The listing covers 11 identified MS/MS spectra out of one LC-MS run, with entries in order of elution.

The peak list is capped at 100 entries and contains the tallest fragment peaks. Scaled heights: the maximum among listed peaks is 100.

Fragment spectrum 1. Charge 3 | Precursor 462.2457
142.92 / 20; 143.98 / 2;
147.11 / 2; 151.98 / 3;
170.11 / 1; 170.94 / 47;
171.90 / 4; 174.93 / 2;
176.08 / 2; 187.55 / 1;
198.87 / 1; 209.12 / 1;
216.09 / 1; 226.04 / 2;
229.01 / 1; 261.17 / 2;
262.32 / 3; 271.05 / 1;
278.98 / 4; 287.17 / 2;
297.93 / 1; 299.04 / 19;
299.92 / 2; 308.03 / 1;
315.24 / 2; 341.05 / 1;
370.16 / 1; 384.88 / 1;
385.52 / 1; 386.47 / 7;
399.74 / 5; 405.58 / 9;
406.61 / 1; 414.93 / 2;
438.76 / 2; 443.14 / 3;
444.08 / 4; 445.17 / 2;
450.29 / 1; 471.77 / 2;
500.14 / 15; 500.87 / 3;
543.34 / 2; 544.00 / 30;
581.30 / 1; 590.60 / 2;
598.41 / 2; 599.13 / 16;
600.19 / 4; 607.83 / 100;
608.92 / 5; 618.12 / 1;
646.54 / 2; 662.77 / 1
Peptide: AVQSGNVEPEKAR (confident)
Mods: none
Formula: C57H97N19O21
Cleavages seen: 5 of 12
Source protein: Fe(3+) dicitrate transport protein FecA (fecA, P13036)
Taxon: Escherichia coli
Peak annotations: 142.92 is a2 | 170.94 is b2 | 278.98 is b6²⁺ | 299.04 is b3 | 405.58 is y7-H2O²⁺ or y11³⁺ | 443.14 is b5 | 471.77 is y8²⁺ | 500.14 is y9²⁺ | 544.00 is y10²⁺ | 599.13 is y11-NH3²⁺ or y11-H2O²⁺ | 607.83 is y11²⁺

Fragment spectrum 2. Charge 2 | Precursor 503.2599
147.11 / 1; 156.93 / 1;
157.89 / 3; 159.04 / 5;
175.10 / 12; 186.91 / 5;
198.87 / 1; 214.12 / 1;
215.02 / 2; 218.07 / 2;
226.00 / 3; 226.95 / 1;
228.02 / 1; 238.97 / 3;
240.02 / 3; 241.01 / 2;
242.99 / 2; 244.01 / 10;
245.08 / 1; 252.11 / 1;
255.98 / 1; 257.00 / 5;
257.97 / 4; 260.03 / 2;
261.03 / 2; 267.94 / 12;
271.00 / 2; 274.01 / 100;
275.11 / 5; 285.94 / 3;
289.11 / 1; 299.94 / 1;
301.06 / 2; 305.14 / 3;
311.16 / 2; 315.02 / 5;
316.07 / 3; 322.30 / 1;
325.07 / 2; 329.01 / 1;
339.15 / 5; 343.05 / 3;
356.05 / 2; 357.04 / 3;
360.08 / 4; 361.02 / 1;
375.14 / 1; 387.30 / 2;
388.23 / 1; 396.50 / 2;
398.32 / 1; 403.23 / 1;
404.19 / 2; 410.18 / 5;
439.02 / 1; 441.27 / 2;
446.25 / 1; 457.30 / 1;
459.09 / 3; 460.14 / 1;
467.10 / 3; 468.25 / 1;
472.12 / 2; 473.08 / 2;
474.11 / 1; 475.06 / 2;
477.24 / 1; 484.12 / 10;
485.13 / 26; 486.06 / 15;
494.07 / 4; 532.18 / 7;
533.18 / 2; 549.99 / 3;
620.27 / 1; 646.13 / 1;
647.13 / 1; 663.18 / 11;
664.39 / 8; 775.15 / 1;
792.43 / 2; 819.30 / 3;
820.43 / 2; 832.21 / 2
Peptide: SVGVMGDGRK (fairly confident)
Mods: none
Formula: C40H72N14O14S
Cleavages seen: 6 of 9
Source protein: GMP synthase [glutamine-hydrolyzing] (guaA, P64295)
Taxon: Escherichia coli
Peak annotations: 159.04 is a2 | 186.91 is b2 | 226.00 is b3-H2O | 244.01 is b3 | 315.02 is a4 | 325.07 is b4-H2O | 360.08 is y3 | 361.02 is y3 13C | 410.18 is y8²⁺ | 475.06 is y4 | 532.18 is y5 | 533.18 is y5 13C | 663.18 is y6 | 819.30 is y8

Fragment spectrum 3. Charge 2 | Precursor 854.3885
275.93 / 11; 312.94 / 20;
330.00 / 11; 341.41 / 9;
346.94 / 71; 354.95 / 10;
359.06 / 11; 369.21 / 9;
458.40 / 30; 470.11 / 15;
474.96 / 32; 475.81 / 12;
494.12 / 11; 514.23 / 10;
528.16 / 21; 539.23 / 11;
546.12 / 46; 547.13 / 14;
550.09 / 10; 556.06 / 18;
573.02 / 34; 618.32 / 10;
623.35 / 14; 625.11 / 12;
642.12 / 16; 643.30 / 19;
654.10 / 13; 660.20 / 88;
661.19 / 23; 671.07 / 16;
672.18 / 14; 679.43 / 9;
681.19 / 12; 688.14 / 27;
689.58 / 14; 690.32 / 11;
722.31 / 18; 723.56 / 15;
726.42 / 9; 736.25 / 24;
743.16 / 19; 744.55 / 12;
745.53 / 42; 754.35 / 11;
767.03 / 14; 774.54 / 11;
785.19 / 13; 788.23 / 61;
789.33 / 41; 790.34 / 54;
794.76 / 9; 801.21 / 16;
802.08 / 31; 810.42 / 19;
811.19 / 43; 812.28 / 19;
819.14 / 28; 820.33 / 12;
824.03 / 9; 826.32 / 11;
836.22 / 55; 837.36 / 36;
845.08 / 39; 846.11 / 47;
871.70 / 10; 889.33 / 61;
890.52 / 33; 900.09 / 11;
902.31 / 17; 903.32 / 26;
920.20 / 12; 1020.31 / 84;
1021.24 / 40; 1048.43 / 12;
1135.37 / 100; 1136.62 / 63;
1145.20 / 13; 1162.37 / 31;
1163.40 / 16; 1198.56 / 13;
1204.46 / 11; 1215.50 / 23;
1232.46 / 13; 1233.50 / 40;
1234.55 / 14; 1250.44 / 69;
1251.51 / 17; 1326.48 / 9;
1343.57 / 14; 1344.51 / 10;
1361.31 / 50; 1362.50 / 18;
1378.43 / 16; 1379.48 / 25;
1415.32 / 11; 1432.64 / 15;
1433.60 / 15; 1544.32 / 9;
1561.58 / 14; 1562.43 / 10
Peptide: SNQQDDMTKNAQAEK (confident)
Mods: none
Formula: C66H110N22O29S
Cleavages seen: 13 of 14
Source protein: Translation initiation factor IF-2 (infB, P0A706)
Taxon: Escherichia coli
Peak annotations: 275.93 is y2 | 312.94 is b3-NH3 | 330.00 is b3 | 346.94 is y3 | 474.96 is y4 | 475.81 is y4 13C | 528.16 is y5-H2O | 546.12 is y5 | 547.13 is y5 13C | 556.06 is b5-NH3 | 573.02 is b5 | 642.12 is y6-H2O | 660.20 is y6 | 661.19 is y6 13C | 671.07 is b6-NH3 | 688.14 is b6 | 788.23 is y7 | 801.21 is b7-H2O | 811.19 is y14²⁺ | 819.14 is b7 | 820.33 is b7 13C | 845.08 is parent-H2O²⁺ | 889.33 is y8 | 890.52 is y8 13C | 920.20 is b8 | 1020.31 is y9 | 1021.24 is y9 13C | 1135.37 is y10 | 1162.37 is b10 | 1163.40 is b10 13C | 1233.50 is b11 | 1234.55 is b11 13C | 1250.44 is y11 | 1251.51 is y11 13C | 1361.31 is b12 | 1362.50 is b12 13C | 1378.43 is y12 | 1561.58 is b14 | 1562.43 is b14 13C

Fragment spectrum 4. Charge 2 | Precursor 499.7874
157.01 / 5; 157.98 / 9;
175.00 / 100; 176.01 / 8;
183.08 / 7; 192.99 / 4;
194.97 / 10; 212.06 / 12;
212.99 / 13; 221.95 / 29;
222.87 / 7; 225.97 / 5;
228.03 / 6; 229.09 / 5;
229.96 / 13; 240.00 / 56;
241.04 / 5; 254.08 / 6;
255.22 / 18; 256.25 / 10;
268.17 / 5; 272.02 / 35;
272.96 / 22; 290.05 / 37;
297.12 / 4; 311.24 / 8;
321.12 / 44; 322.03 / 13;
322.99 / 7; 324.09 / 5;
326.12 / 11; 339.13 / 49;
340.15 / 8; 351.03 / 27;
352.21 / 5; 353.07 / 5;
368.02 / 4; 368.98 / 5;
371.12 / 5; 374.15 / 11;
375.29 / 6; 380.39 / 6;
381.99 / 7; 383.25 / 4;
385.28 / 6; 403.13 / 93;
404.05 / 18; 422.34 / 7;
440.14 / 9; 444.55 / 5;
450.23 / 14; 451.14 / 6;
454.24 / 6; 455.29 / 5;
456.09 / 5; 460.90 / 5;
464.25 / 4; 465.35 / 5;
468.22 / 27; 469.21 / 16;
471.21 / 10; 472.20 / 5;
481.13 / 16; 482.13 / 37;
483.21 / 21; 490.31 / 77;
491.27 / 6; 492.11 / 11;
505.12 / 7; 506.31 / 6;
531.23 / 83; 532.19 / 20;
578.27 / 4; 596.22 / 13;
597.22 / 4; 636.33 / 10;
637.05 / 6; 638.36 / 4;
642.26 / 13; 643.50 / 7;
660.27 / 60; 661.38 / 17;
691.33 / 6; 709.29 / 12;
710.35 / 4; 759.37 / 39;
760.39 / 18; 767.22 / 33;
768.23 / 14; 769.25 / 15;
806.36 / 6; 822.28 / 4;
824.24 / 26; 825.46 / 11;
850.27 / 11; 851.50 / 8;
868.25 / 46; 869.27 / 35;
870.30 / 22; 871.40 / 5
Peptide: [-17.0265]-QKVEKLDR (confident)
Mods: cyclisation to pyroglutamate on the N-terminus
Formula: C43H75N13O14
Cleavages seen: 6 of 7
Source protein: Peptide deformylase (def, P0A6K5)
Taxon: Escherichia coli
Peak annotations: 157.01 is y1-H2O | 157.98 is y1-NH3 | 175.00 is y1 | 212.06 is a2 | 221.95 is b2-H2O | 240.00 is b2 | 290.05 is y2 | 321.12 is b3-H2O | 339.13 is b3 | 403.13 is y3 | 404.05 is y3 13C | 440.14 is a4 | 450.23 is b4-H2O | 468.22 is b4 | 531.23 is y4 | 532.19 is y4 13C | 578.27 is b5-H2O | 596.22 is b5 | 597.22 is b5 13C | 642.26 is y5-H2O | 660.27 is y5 | 661.38 is y5 13C | 691.33 is b6-H2O | 709.29 is b6 | 710.35 is b6 13C | 759.37 is y6 | 760.39 is y6 13C | 806.36 is b7-H2O | 824.24 is b7

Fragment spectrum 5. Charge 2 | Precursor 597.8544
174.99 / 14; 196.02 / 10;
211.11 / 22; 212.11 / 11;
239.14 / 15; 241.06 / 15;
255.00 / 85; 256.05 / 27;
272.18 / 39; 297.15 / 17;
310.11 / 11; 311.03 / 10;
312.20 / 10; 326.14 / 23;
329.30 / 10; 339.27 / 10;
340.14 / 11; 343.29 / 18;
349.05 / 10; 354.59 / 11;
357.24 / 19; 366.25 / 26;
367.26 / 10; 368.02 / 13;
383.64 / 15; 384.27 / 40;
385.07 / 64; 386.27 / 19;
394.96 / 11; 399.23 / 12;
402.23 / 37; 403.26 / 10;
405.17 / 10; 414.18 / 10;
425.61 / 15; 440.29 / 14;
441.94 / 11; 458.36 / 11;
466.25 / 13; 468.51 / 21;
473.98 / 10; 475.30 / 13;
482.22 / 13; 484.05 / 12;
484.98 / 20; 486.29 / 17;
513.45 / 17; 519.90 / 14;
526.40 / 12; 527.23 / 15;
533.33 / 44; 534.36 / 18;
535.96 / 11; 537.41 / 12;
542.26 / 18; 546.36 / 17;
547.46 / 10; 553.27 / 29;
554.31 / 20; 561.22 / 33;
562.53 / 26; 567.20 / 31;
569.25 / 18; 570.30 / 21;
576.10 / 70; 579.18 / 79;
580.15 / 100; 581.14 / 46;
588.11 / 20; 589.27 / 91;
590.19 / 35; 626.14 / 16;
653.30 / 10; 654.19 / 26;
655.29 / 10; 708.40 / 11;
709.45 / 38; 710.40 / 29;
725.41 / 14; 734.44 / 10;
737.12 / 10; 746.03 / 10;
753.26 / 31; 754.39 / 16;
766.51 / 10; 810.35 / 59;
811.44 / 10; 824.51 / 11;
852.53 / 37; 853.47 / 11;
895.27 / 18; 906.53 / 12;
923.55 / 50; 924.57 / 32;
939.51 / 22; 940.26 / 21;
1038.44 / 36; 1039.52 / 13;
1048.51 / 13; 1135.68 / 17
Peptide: RVETPAVVAPR (confident)
Mods: none
Formula: C52H91N17O15
Cleavages seen: 9 of 10
Source protein: N-acetylmuramoyl-L-alanine amidase AmiB (amiB, P26365)
Taxon: Escherichia coli
Peak annotations: 174.99 is y1 | 239.14 is b2-NH3 | 272.18 is y2 | 343.29 is y3 | 357.24 is a3 | 368.02 is b3-NH3 | 385.07 is b3 | 386.27 is b3 13C | 486.29 is b4 | 519.90 is y10²⁺ | 654.19 is b6 | 655.29 is b6 13C | 709.45 is y7 | 753.26 is b7 | 754.39 is b7 13C | 810.35 is y8 | 811.44 is y8 13C | 852.53 is b8 | 853.47 is b8 13C | 923.55 is b9 | 924.57 is b9 13C | 939.51 is y9 | 1038.44 is y10 | 1039.52 is y10 13C

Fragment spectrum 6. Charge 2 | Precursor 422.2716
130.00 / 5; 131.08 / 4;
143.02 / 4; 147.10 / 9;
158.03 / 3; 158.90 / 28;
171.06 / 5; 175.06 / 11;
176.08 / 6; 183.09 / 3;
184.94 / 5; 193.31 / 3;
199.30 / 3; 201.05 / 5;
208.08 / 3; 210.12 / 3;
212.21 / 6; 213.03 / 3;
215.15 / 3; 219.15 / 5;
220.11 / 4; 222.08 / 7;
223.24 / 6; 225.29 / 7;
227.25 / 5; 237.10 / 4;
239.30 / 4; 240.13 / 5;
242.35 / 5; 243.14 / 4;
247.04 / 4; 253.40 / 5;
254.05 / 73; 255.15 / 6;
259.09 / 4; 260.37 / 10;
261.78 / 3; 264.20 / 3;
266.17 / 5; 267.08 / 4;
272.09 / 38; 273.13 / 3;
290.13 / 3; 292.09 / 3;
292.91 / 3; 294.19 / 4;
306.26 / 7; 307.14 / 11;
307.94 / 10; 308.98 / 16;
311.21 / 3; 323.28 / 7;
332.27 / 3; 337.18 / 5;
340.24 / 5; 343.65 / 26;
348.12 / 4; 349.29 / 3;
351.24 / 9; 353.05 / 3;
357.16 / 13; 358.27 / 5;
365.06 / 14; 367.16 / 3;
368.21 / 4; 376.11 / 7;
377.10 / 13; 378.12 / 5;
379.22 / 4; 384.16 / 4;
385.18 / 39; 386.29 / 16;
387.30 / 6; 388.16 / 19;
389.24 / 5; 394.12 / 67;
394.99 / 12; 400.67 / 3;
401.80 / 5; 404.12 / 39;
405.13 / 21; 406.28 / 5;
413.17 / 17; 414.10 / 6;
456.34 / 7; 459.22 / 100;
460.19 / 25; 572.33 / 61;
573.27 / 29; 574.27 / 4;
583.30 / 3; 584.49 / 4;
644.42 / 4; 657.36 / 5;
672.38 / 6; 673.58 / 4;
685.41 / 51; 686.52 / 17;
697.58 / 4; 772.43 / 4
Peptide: ASLLAQLK (confident)
Mods: none
Formula: C38H70N10O11
Cleavages seen: 6 of 7
Source protein: Murein hydrolase activator EnvC (envC, P37690)
Taxon: Escherichia coli
Peak annotations: 130.00 is y1-NH3 | 147.10 is y1 | 158.90 is b2 | 254.05 is b3-H2O | 272.09 is b3 | 343.65 is y6²⁺ | 357.16 is a4 | 367.16 is b4-H2O | 385.18 is b4 | 388.16 is y3 | 389.24 is y3 13C | 413.17 is parent-H2O²⁺ | 459.22 is y4 | 460.19 is y4 13C | 572.33 is y5 | 573.27 is y5 13C | 685.41 is y6 | 686.52 is y6 13C | 772.43 is y7

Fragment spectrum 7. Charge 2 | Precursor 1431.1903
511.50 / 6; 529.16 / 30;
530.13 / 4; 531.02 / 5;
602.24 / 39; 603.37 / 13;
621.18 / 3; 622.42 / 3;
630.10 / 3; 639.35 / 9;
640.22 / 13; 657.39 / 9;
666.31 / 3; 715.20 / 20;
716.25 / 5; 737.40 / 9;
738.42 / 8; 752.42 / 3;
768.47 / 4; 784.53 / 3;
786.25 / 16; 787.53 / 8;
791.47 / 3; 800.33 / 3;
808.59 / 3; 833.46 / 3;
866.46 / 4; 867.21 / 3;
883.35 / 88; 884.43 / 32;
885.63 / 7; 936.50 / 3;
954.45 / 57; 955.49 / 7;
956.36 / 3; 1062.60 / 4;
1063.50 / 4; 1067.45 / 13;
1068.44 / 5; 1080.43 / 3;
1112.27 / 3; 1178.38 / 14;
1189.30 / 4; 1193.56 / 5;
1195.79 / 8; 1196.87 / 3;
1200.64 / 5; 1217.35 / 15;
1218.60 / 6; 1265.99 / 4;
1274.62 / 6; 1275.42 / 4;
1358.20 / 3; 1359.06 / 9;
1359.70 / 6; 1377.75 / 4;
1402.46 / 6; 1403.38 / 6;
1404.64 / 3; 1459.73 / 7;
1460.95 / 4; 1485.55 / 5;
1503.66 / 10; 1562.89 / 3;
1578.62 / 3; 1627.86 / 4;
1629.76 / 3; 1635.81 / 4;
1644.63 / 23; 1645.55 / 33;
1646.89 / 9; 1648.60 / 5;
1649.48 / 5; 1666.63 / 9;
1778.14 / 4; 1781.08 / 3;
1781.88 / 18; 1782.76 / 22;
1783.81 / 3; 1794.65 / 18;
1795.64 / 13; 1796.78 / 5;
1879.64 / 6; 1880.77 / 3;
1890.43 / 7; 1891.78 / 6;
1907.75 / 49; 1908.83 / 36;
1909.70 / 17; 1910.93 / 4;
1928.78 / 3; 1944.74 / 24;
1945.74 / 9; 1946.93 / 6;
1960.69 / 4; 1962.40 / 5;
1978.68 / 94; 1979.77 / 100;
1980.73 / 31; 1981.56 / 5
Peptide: [-17.0265]-QAYGQALAMYHGQTYQIAPEQPLGDK (confident)
Mods: cyclisation to pyroglutamate on the N-terminus
Formula: C128H189N33O40S
Cleavages seen: 14 of 25
Source protein: Intermembrane phospholipid transport system binding protein MlaC (mlaC, P0ADV7)
Taxon: Escherichia coli
Peak annotations: 529.16 is y5 | 530.13 is y5 13C | 531.02 is b5 | 602.24 is b6 | 603.37 is b6 13C | 640.22 is y6-NH3 | 657.39 is y6 | 715.20 is b7 | 716.25 is b7 13C | 786.25 is y7 or b8 | 883.35 is y8 | 884.43 is y8 13C | 954.45 is y9 | 955.49 is y9 13C | 1067.45 is y10 | 1068.44 is y10 13C | 1080.43 is b10 | 1178.38 is y11-NH3 | 1217.35 is b11 | 1402.46 is b13 | 1403.38 is b13 13C | 1459.73 is y13 | 1485.55 is b14-H2O | 1503.66 is b14 | 1644.63 is y15 | 1648.60 is b15-H2O | 1666.63 is b15 | 1781.88 is y16 | 1782.76 is y16 13C | 1794.65 is b16 | 1795.64 is b16 13C | 1907.75 is b17 | 1908.83 is b17 13C | 1944.74 is y17 | 1945.74 is y17 13C | 1960.69 is b18-H2O | 1978.68 is b18 | 1979.77 is b18 13C

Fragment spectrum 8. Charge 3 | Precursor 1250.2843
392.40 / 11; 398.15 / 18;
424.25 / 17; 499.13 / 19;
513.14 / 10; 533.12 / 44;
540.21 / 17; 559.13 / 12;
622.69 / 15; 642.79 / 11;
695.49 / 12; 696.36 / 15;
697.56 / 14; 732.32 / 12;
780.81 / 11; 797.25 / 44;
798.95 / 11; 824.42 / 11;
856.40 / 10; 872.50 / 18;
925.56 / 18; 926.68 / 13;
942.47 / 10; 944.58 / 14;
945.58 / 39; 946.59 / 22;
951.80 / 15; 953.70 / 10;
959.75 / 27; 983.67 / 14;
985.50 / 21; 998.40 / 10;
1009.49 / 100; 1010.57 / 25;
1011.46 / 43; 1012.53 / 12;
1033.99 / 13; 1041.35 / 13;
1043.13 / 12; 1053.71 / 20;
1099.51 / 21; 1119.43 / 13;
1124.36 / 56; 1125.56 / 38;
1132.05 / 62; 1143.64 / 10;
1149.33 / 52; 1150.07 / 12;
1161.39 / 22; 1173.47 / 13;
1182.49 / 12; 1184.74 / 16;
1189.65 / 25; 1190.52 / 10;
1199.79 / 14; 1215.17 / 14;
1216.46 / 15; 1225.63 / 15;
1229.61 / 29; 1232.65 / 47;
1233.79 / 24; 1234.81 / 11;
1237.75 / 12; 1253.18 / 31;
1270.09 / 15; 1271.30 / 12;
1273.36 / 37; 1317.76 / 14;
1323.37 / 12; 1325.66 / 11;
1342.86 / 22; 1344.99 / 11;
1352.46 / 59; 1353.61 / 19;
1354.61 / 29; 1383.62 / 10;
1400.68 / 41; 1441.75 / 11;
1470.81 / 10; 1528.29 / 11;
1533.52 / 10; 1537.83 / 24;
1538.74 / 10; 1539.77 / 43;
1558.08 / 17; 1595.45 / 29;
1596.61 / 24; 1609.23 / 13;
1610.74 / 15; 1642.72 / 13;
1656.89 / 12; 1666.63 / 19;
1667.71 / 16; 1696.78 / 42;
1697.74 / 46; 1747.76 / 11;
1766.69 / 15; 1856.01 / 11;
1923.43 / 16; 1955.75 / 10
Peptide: VVASPGQGQQFEIQASKVEVAGWVEDPDTYPM[+15.9949]AAK (fairly confident)
Mods: oxidation on M32
Formula: C166H254N42O55S
Cleavages seen: 10 of 34
Source protein: Asparagine--tRNA ligase (asnS, P0A8M0)
Taxon: Escherichia coli
Peak annotations: 533.12 is y5 | 696.36 is y6 or b8 | 797.25 is y7 | 824.42 is b9 | 1009.49 is y9 | 1010.57 is y9 13C | 1099.51 is b11 | 1124.36 is y10 | 1325.66 is y24²⁺ | 1352.46 is y12 | 1353.61 is y12 13C | 1595.45 is y14 | 1596.61 is y14 13C | 1610.74 is y29-H2O²⁺ or b16-NH3 | 1666.63 is y15 | 1667.71 is y15 13C | 1696.78 is y31²⁺ | 1766.69 is b33²⁺ or y33-H2O²⁺

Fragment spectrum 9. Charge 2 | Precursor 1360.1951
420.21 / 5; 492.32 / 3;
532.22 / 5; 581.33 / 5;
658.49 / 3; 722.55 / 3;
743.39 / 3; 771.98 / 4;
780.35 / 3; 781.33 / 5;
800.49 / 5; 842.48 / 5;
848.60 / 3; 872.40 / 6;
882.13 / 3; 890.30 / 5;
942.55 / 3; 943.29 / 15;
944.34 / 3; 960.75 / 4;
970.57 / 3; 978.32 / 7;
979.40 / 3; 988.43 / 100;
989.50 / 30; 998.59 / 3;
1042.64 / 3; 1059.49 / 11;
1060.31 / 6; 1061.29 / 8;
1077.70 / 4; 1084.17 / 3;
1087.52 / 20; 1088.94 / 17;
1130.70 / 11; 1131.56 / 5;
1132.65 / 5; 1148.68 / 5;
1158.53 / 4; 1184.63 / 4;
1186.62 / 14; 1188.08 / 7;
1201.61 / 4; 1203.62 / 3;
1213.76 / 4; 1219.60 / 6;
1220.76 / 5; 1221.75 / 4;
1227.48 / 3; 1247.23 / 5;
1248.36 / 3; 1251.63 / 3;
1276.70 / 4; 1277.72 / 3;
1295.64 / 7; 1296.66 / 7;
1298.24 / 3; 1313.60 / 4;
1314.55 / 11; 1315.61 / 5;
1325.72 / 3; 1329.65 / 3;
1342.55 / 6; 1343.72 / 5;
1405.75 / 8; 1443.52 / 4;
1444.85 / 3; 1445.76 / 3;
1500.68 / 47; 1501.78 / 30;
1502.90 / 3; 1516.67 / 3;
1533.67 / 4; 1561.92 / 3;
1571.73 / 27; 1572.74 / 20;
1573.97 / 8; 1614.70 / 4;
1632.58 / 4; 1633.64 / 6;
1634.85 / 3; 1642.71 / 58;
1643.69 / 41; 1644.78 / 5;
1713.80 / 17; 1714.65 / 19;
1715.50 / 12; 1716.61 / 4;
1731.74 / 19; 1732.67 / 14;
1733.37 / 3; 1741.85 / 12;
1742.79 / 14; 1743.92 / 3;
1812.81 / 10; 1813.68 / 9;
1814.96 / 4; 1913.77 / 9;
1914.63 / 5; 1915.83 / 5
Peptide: QYQEGSLTAVAAGEQVVPASELAAAMK (fairly confident)
Mods: none
Formula: C117H191N31O41S
Cleavages seen: 10 of 26
Source protein: Transposase InsC for insertion element IS2A (insC1, P0CF40)
Taxon: Escherichia coli
Peak annotations: 532.22 is b4-NH3 | 890.30 is b8-NH3 | 978.32 is b9 | 979.40 is b9 13C | 988.43 is y10 | 989.50 is y10 13C | 1059.49 is b10-H2O | 1060.31 is b10-H2O 13C | 1087.52 is y11 | 1186.62 is y12 | 1201.61 is b12-H2O | 1219.60 is b12 | 1220.76 is b12 13C | 1296.66 is y13-H2O | 1314.55 is y13 | 1315.61 is y13 13C | 1405.75 is b14 | 1500.68 is y15 | 1501.78 is y15 13C | 1516.67 is b15-NH3 | 1533.67 is b15 | 1571.73 is y16 | 1572.74 is y16 13C | 1614.70 is b16-H2O | 1642.71 is y17 | 1643.69 is y17 13C | 1713.80 is b17-H2O | 1714.65 is b17-H2O 13C | 1731.74 is b17 | 1732.67 is b17 13C | 1741.85 is y18 | 1742.79 is y18 13C | 1812.81 is y19 | 1813.68 is y19 13C | 1913.77 is y20 | 1914.63 is y20 13C

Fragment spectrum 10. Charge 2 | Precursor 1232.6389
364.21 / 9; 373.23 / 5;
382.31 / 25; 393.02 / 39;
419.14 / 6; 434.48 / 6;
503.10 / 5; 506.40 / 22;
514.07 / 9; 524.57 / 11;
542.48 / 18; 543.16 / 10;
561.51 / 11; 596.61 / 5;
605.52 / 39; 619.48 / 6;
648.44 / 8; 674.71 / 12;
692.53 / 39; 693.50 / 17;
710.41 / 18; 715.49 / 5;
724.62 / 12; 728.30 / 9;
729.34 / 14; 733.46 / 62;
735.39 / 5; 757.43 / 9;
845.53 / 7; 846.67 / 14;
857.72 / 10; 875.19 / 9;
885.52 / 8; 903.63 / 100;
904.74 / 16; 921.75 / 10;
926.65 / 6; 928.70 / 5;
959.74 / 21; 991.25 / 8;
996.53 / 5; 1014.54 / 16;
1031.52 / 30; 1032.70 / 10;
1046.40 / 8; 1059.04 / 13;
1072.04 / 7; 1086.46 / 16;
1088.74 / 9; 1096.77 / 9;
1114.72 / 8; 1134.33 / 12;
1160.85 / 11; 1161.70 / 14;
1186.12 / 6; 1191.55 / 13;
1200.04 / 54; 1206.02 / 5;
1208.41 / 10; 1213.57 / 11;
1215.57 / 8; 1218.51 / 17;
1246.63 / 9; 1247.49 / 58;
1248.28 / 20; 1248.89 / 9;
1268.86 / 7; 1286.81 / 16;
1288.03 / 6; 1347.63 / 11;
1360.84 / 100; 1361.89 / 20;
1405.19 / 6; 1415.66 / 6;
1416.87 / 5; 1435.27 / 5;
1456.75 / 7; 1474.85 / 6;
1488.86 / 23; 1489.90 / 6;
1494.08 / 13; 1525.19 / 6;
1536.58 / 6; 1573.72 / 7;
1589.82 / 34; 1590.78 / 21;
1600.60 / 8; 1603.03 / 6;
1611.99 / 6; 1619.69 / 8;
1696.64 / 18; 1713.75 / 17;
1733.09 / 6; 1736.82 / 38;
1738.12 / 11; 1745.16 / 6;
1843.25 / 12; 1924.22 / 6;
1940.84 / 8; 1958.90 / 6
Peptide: EQGINSVFTQLSEQGIQVLSMR (confident)
Mods: none
Formula: C105H174N30O36S
Cleavages seen: 14 of 21
Source protein: Uncharacterized ABC transporter ATP-binding protein YadG (yadG, P36879)
Taxon: Escherichia coli
Peak annotations: 393.02 is y3 | 506.40 is y4 | 542.48 is b5 | 605.52 is y5 | 710.41 is b7-H2O | 715.49 is y6-H2O | 728.30 is b7 | 733.46 is y6 | 846.67 is y7 | 885.52 is y8-H2O | 903.63 is y8 | 904.74 is y8 13C | 1014.54 is y9-NH3 | 1031.52 is y9 | 1032.70 is y9 13C | 1086.46 is b10-H2O | 1160.85 is y10 | 1247.49 is y11 | 1286.81 is b12-H2O | 1360.84 is y12 | 1361.89 is y12 13C | 1415.66 is b13-H2O | 1488.86 is y13 | 1489.90 is y13 13C | 1589.82 is y14 | 1590.78 is y14 13C | 1736.82 is y15 | 1940.84 is b18-H2O | 1958.90 is b18

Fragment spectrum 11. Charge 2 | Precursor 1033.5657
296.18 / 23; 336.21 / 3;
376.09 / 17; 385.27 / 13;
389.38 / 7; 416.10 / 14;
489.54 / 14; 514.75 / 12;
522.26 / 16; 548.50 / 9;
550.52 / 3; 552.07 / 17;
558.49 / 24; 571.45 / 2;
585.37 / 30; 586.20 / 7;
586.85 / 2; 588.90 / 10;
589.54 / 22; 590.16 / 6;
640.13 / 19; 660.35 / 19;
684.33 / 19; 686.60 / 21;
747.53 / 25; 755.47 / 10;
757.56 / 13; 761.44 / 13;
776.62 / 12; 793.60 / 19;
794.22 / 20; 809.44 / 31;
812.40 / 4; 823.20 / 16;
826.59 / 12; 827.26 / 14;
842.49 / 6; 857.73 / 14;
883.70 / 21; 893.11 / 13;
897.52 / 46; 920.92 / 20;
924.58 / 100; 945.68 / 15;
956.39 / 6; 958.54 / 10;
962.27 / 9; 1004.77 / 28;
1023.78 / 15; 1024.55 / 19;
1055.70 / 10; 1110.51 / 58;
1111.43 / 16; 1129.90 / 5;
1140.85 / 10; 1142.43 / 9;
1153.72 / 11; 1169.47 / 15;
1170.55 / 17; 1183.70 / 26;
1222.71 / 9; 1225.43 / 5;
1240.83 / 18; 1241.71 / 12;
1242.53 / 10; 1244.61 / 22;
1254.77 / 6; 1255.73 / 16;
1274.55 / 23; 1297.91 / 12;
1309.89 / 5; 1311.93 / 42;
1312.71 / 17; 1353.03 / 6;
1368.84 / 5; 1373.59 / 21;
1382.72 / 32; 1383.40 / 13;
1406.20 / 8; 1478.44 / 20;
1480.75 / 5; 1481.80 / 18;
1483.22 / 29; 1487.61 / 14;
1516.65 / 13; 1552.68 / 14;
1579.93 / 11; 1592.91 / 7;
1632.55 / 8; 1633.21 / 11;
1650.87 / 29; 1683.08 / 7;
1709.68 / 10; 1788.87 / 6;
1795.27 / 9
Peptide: SGIQLAELDELAAAVAELPR (fairly confident)
Mods: none
Formula: C90H152N24O31
Cleavages seen: 8 of 19
Source protein: Pyridoxal phosphate homeostasis protein (yggS, P67082)
Taxon: Escherichia coli
Peak annotations: 385.27 is y3 | 585.37 is y5 | 586.20 is y5 13C | 684.33 is y6 | 755.47 is y7 | 809.44 is y8-NH3 | 812.40 is b8 | 826.59 is y8 | 897.52 is y9 | 1024.55 is parent-H2O²⁺ | 1169.47 is b11 | 1222.71 is b12-H2O | 1240.83 is b12 | 1241.71 is b12 13C | 1254.77 is y12 | 1311.93 is b13 | 1382.72 is b14 | 1481.80 is b15 | 1552.68 is b16

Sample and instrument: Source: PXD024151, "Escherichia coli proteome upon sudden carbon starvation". The sample material stems from Escherichia coli. Sample conditions: material: cells. Digest: trypsin. Note that the data were acquired on LTQ Orbitrap Elite with CID fragmentation. Low-resolution MS/MS; allow 0.5 m/z on fragment masses.